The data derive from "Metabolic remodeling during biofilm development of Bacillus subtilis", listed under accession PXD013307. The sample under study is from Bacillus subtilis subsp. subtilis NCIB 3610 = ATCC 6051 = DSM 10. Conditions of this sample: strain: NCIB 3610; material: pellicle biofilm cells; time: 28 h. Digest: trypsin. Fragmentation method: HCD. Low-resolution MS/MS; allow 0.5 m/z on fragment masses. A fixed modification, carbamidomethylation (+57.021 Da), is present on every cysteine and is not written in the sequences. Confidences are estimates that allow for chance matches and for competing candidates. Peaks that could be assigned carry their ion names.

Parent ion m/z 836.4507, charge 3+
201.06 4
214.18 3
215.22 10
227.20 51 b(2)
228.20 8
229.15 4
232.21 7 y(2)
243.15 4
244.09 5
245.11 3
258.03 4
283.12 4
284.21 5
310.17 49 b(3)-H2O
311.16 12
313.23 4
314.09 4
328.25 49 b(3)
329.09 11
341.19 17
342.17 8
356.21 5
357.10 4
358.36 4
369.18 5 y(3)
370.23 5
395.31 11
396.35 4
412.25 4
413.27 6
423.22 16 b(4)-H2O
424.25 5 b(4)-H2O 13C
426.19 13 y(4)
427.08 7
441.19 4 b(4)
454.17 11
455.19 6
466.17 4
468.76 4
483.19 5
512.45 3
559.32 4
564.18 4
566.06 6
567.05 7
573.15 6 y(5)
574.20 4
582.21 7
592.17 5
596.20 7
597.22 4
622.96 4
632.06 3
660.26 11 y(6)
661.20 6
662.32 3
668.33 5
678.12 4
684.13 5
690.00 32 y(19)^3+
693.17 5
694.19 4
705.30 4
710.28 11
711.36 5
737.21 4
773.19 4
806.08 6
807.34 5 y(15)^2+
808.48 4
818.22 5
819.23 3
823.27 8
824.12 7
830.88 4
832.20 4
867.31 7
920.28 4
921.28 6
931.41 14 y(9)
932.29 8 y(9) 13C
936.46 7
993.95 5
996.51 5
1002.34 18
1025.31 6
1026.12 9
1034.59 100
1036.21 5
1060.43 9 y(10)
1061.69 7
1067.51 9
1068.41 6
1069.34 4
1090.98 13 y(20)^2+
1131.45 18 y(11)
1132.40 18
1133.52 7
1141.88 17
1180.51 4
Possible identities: {"LLTLPENIQQLIAEGTLSM[+15.9949]GHGR": 0.99}
Chemical formula: C108H183N31O35S
Share of listed intensity explained: 35%
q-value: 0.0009
From protein: Stage 0 sporulation protein J (spo0J, P26497)
Protein positions: 158-180
Neutral mass: 2506.330 Da